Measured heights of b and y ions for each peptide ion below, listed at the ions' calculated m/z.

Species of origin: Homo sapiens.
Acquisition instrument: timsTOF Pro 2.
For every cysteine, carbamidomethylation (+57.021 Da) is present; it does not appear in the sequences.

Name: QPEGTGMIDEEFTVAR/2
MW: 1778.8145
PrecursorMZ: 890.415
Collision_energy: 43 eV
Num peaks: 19
226.119 33 b2
246.156 23 y2
345.224 100 y3
412.183 16 b4
446.272 42 y4
513.230 32 b5
570.252 30 b6
593.341 57 y5
701.292 40 b7
722.383 60 y6
851.426 65 y7
929.403 21 b9
966.453 24 y8
1079.537 43 y9
1210.577 25 y10
1267.599 27 y11
1368.646 11 y12
1425.668 22 y13
1554.710 17 y14

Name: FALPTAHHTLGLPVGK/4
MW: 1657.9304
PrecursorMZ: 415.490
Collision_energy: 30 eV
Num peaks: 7
204.134 76 y2
303.203 66 y3
400.255 100 y4
429.250 69 b4
513.340 46 y5
683.445 53 y7
921.552 48 y9

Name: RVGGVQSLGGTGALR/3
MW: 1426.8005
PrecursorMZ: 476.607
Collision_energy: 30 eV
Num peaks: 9
370.220 43 b4
469.288 66 b5
517.309 31 y5
574.331 35 y6
597.347 11 b6
631.352 76 y7
684.379 100 b7
744.436 39 y8
831.468 47 y9

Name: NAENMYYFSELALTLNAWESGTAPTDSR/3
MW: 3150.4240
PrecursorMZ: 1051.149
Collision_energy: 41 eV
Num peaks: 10
429.173 64 b4
575.278 80 y5
646.315 79 y6
696.313 83 y13++
723.277 45 b6
803.379 77 y15++
886.340 78 b7
891.417 73 y9
1020.459 100 y10
1206.539 59 y11

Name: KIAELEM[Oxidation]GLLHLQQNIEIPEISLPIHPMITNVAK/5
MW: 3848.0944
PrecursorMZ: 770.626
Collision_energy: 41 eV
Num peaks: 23
431.261 46 y4
555.350 80 b5
557.812 85 b10++
610.845 95 y11++
645.393 42 y6
667.387 16 y12++
710.903 67 y13++
767.445 81 y14++
776.433 51 y7
810.943 67 b14++
831.428 23 b7
831.966 83 y15++
867.964 65 b15++
873.486 37 y8
880.492 35 y16++
888.450 79 b8
924.506 100 b16++
989.027 62 b17++
1001.534 52 b9
1010.545 60 y9
1158.617 62 b20++
1220.682 33 y11
1364.761 10 b12

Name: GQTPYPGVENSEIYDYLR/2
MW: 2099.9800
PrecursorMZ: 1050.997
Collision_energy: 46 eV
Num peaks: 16
547.251 51 b5
644.304 83 b6
701.325 84 b7
729.357 57 y5
800.394 19 b8
842.441 51 y6
929.436 50 b9
971.483 57 y7
1043.479 83 b10
1058.515 34 y8
1172.558 49 y9
1301.601 50 y10
1372.638 51 b13
1400.669 17 y11
1457.691 100 y12
1554.743 50 y13

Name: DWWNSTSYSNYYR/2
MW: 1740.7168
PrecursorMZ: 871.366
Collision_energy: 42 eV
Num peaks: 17
302.114 89 b2
338.182 38 y2
488.193 53 b3
501.246 19 y3
602.236 20 b4
615.289 24 y4
689.268 28 b5
702.321 21 y5
790.315 28 b6
865.384 83 y6
877.348 48 b7
952.416 91 y7
1053.464 100 y8
1140.496 55 y9
1254.539 61 y10
1404.549 36 b11
1440.618 20 y11